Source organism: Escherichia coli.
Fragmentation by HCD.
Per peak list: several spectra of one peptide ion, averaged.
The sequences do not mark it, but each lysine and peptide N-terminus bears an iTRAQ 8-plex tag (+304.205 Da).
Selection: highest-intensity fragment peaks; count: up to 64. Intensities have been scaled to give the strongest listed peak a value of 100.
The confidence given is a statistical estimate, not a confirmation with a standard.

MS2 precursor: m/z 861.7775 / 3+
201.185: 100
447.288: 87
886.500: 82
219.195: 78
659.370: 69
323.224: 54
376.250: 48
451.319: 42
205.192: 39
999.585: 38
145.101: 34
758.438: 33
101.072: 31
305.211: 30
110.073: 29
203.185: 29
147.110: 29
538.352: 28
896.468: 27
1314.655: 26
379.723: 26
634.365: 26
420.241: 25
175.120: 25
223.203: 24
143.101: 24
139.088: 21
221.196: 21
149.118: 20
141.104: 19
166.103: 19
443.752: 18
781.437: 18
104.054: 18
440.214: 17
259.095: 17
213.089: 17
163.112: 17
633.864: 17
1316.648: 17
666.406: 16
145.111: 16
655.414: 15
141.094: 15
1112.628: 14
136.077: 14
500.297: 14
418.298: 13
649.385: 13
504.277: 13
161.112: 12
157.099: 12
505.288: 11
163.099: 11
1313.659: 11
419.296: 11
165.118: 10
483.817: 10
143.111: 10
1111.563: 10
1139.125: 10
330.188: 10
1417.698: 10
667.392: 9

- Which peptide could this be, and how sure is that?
  AAPDVQLLMNDSQN(deam)DQSK
Assignment confidence: 0.99

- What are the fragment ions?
  - y1, 451.319
- y2, 538.352
- y3, 666.406
- y4, 781.437
- y5, 896.468
- y7, 1111.563
- b1, 376.250
- b2, 447.288
- b4, 659.370
- b5, 758.438
- b6, 886.500
- b7, 999.585
- y3-17, 649.385
- a2, 419.296
- PDVQ internal, 440.214
- Imm-Q, 101.072
- Imm-M, 104.054
- cleaved tag, 305.211

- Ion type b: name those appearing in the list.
  b1, b2, b4, b5, b6 and b7.

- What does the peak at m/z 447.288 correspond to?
  m/z 447.288 = b2; the first 2 residues (AA), charge 1+.

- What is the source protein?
  D-galactose/methyl-galactoside binding periplasmic protein MglB (mglB, P0AEE5), residues 53 to 70.

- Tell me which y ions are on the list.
  y1, y2, y3, y4, y5 and y7.